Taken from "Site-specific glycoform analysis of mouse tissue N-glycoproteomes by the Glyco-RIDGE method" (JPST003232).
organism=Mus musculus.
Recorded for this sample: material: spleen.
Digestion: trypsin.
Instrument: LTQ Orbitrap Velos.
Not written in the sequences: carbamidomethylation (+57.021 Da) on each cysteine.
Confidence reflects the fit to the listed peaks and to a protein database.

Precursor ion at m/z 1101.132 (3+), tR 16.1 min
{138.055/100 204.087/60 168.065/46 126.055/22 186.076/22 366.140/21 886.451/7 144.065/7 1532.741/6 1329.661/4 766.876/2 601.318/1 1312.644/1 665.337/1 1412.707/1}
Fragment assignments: nothing assigned
Putative IDs: no reliable match
Precursor neutral mass: 3300.374 Da